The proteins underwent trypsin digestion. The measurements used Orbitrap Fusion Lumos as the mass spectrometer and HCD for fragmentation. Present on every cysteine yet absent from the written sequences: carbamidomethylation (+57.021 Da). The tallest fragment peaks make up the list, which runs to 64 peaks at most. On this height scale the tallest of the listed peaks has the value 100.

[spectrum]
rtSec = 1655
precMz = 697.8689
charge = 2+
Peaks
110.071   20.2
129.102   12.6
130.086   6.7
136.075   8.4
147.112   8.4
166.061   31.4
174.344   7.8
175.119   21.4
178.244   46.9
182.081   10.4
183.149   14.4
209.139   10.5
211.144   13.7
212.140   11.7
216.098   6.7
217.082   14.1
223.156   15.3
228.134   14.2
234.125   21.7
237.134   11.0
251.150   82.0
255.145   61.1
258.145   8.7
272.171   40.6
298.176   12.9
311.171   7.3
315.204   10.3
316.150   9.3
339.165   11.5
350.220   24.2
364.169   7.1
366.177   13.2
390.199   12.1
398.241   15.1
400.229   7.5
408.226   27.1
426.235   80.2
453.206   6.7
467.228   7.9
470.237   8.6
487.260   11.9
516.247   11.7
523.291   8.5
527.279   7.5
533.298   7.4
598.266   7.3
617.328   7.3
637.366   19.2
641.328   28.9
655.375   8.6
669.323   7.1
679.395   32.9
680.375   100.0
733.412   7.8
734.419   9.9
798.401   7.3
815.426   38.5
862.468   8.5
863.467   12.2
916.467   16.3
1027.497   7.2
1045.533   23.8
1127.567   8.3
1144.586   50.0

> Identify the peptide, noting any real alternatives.
IHVETPTNLNEK (prob. 0.99)

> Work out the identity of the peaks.
110.071 H immonium; 129.102 y1-H2O; 130.086 y1-NH3; 147.112 y1; 223.156 a2; 251.150 b2; 258.145 y2-H2O; 350.220 b3; 366.177 internal HVE; 390.199 y3; 426.235 internal PTNL; 467.228 internal HVET; 617.328 y5; 641.328 y11++; 669.323 internal PTNLNE; 798.401 y7-NH3; 815.426 y7; 916.467 y8; 1027.497 y9-H2O; 1127.567 y10-NH3; 1144.586 y10

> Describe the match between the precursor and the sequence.
The theoretical m/z is 697.8673, which gives an error of +2.2 ppm.